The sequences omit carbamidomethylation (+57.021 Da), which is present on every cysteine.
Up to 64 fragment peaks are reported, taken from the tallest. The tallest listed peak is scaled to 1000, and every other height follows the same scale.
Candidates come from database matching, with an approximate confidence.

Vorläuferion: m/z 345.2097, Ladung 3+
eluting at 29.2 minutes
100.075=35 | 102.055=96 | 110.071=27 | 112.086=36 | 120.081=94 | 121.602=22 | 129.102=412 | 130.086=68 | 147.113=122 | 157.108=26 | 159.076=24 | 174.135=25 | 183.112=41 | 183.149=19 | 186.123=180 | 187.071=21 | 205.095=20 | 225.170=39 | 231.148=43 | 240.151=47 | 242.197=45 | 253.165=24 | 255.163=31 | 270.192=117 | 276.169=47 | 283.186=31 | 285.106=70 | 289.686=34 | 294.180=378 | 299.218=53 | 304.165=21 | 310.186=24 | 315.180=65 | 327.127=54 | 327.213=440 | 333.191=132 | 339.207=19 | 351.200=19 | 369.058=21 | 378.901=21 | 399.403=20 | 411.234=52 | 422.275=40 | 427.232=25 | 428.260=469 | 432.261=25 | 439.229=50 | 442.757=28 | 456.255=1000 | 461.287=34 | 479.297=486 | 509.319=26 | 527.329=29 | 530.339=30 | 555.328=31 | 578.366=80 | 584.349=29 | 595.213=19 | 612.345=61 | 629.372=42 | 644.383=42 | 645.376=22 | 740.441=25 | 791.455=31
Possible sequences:
- RIGEVGKKF: near certain
Precursor error: -0.7 ppm; Protein match: TBC1 domain family member 9B (TBC1D9B, Q66K14)
Ion assignments: E immonium (102.055); R-NH3 immonium (112.086); F immonium (120.081); int GE-CO (159.076); int GK (186.123); int GE (187.071); y4++ (240.151); a2 (242.197); b2-NH3 (253.165); b2 (270.192); y2-H2O (276.169); y5++ (289.686); y2 (294.180); a3 (299.218); b3-NH3 (310.186); b3 (327.213); parent-H2O+++ (339.207); y3 (422.275); a4 (428.260); b4-NH3 (439.229); b4 (456.255); y4-H2O (461.287); y4 (479.297); a5 (527.329); b5 (555.328); y5 (578.366); a6 (584.349); b6 (612.345); b7 (740.441)

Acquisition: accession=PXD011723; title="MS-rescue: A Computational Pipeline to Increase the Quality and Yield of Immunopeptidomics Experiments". The sample analysed here came from Homo sapiens. Sample details: strain: Jurkat; material: cells; health: T-cell acute lymphoblastic leukemia; treatment: lysis with Triton X-100; dose: 0.113% (w/v); detergent concentration: high relative to critical micelle concentration; extract: HLA class I immunoprecipitation (W6/32); fraction: pooled odd fractions. Take into account that no protease digestion was applied to these peptides. Instrument used: Orbitrap Fusion Lumos.